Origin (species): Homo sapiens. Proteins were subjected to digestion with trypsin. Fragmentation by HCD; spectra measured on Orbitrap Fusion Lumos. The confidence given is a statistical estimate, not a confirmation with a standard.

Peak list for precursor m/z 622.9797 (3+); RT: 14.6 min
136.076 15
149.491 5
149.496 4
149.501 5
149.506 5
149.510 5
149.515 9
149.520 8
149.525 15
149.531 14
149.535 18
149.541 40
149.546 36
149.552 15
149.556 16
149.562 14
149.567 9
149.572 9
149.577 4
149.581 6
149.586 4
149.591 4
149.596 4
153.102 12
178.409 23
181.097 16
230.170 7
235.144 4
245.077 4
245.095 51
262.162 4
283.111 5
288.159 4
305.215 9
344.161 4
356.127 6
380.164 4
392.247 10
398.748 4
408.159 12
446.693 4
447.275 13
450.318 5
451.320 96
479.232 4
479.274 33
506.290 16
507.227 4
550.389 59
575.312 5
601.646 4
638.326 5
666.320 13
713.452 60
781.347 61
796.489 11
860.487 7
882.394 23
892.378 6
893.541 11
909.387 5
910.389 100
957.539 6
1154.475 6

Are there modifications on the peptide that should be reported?
Yes, the peptide is modified: a TMTpro tag on the N-terminus, carbamidomethylation on C3, oxidation on M7 and a TMTpro tag on K10.

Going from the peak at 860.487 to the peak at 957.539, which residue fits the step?
They sit 97.052 apart, and that matches proline (P) (residue mass 97.053).

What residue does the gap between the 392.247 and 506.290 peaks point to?
Observed 114.043, residue mass 114.043, matched to asparagine (N).

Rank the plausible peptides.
{"[+304.2071]-SNC[+57.0215]DEPM[+15.9949]YVK[+304.2071]": 0.99}

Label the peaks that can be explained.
{"Y immonium": 136.076, "internal DE": 245.077, "internal PM[+15.9949]": 245.095, "whole tag": 305.215, "b1": 392.247, "internal PM[+15.9949]Y": 408.159, "y5-CH4SO++": 447.275, "y1": 451.320, "y5++": 479.274, "b2": 506.290, "internal PM[+15.9949]YV": 507.227, "y2": 550.389, "parent-CH4SO+++": 601.646, "a3": 638.326, "b3": 666.320, "y3": 713.452, "b4": 781.347, "y4-CH4SO": 796.489, "y4": 860.487, "a5": 882.394, "b5-H2O": 892.378, "y5-CH4SO": 893.541, "b5": 910.389, "y5": 957.539, "b7": 1154.475}

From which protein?
Small ribosomal subunit protein eS12 (RPS12, P25398), residues 54 to 63.

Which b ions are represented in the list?
b1, b2, b3, b4, b5 and b7.